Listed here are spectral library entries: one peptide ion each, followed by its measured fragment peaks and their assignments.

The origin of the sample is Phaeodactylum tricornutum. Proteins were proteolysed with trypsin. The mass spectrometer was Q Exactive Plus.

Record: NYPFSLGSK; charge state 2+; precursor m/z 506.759
#1 [72.08:18]
#2 [84.08:11] imm. K-NH3
#3 [85.04:10]
#4 [86.10:68] imm. L/I
#5 [87.06:5] a1
#6 [88.04:9]
#7 [101.07:4]
#8 [110.07:6]
#9 [120.08:23] imm. F
#10 [129.10:17] y1-H2O
#11 [130.09:5] y1-NH3
#12 [136.08:82] imm. Y
#13 [143.12:7]
#14 [146.06:21]
#15 [147.11:10] y1
#16 [157.13:5]
#17 [159.09:5]
#18 [175.12:5]
#19 [185.16:5]
#20 [188.07:7]
#21 [191.08:11]
#22 [201.12:5] internal SL
#23 [205.10:5]
#24 [217.13:15] internal PF-CO
#25 [233.09:30]
#26 [234.14:6] y2
#27 [242.15:7]
#28 [245.13:10] internal PF
#29 [250.12:100] a2
#30 [278.11:6] b2
#31 [291.17:19] y3
#32 [314.15:7] internal PFS-H2O
#33 [332.16:16] internal PFS
#34 [368.20:22] y7^2
#35 [404.25:11] y4
#36 [491.28:27] y5
#37 [558.30:25]
#38 [638.35:23] y6
#39 [717.39:5] y7-H2O
#40 [735.40:53] y7
Confidence: high, 99%

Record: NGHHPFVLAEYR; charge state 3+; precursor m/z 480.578
#1 [101.07:12]
#2 [102.06:15] imm. E
#3 [110.07:49] imm. H
#4 [120.08:100] imm. F
#5 [129.07:19]
#6 [129.10:63]
#7 [130.09:14]
#8 [136.08:38] imm. Y
#9 [141.10:14]
#10 [143.12:27]
#11 [147.11:16]
#12 [157.13:15]
#13 [158.09:12] y1-NH3
#14 [171.11:13]
#15 [173.13:18]
#16 [175.12:63] y1
#17 [184.07:11]
#18 [185.16:14]
#19 [191.12:26]
#20 [201.12:14]
#21 [216.10:55]
#22 [219.11:23]
#23 [228.13:12]
#24 [245.13:11]
#25 [246.13:14]
#26 [329.18:26]
#27 [331.66:28]
#28 [338.18:34] y2
#29 [446.19:17] b4
#30 [467.22:15] y3
#31 [472.29:83]
#32 [484.25:11]
#33 [522.74:12]
#34 [538.26:33] y4
#35 [566.25:14]
#36 [632.32:40]
#37 [642.32:16]
#38 [651.34:32] y5
#39 [745.40:40]
#40 [750.41:18] y6
Confidence: high, 99%

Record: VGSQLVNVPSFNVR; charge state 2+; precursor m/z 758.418
#1 [120.08:8] imm. F
#2 [129.10:7] a2
#3 [136.08:8]
#4 [157.10:9] b2
#5 [171.15:6]
#6 [175.12:15] y1
#7 [185.16:4] internal LV-CO
#8 [198.09:4] internal SQ-H2O
#9 [213.16:5] internal LV
#10 [214.12:5] internal VN
#11 [216.10:14] internal SQ
#12 [226.12:4] b3-H2O
#13 [242.15:4] internal QL
#14 [243.14:6]
#15 [244.13:4] b3
#16 [255.11:6] internal GSQ-H2O
#17 [258.14:7]
#18 [261.15:6]
#19 [273.12:14] internal GSQ
#20 [329.18:6] internal SQL
#21 [354.18:11] b4-H2O
#22 [372.19:10] b4
#23 [386.20:12] internal GSQL
#24 [440.25:8]
#25 [450.23:5]
#26 [457.28:8] a5
#27 [467.26:7] b5-H2O
#28 [468.25:5] b5-NH3
#29 [485.27:15] b5
#30 [502.28:5]
#31 [539.32:5]
#32 [622.33:4] y5
#33 [698.38:4] b7
#34 [702.35:8] y6-NH3
#35 [719.38:100] y6
#36 [818.45:19] y7
#37 [915.46:5] y8-NH3
#38 [932.49:68] y8
#39 [1031.56:49] y9
#40 [1144.64:19] y10
Confidence: high, 99%